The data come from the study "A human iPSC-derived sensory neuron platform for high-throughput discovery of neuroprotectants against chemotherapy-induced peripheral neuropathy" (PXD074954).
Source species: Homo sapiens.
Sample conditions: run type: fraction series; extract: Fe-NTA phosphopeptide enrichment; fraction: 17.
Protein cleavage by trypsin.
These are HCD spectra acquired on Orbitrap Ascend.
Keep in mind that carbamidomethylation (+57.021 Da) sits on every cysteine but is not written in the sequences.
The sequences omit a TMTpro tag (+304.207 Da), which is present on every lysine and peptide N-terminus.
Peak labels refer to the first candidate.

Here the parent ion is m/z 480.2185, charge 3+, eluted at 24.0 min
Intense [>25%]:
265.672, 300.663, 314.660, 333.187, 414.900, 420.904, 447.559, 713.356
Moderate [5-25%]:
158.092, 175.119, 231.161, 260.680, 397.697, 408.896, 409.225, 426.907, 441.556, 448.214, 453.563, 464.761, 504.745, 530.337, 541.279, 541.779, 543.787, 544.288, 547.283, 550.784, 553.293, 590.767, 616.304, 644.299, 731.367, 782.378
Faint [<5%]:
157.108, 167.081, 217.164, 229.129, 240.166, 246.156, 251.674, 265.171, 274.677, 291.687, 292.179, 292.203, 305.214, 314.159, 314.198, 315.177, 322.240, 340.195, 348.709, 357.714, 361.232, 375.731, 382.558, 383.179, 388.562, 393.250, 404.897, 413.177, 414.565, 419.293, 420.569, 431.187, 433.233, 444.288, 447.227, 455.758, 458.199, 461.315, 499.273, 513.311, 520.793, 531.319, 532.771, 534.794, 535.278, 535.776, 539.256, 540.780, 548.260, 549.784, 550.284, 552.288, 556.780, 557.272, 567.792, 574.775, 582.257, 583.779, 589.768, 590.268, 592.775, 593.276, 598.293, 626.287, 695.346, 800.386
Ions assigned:
- y1-H2O, 157.108
- y1-NH3, 158.092
- y1, 175.119
- y2-NH3, 229.129
- b1++, 231.161
- y2, 246.156
- b2-H3PO4++, 265.672
- intact tag, 305.214
- b3-H3PO4++, 314.198
- b2++, 314.660
- y3-H2O, 315.177
- y3, 333.187
- b4-H3PO4++, 397.697
- y4-NH3, 431.187
- b5-H3PO4++, 447.227
- precursor-H3PO4+++, 447.559
- y4, 448.214
- b1, 461.315
- b6-H3PO4++, 504.745
- b2-H3PO4, 530.337
- y5, 547.283
- b7-H3PO4++, 548.260
- b8-H3PO4++, 583.779
- y6-H3PO4, 616.304
- y7-H3PO4, 713.356
Suggested sequence: RS[Phospho]PS[Phospho]VDSAR
Confidence: 99%
Modified residues: phosphorylation on S2 and phosphorylation on S4
Chemical formula: C46[13C]7H94N16[15N]2O24P2
Monoisotopic mass: 1437.6339 Da
Backbone bonds with an ion: 7 of 8
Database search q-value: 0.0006
Neutral mass: 1437.634 Da
Residues the ladder does not order: P3-S4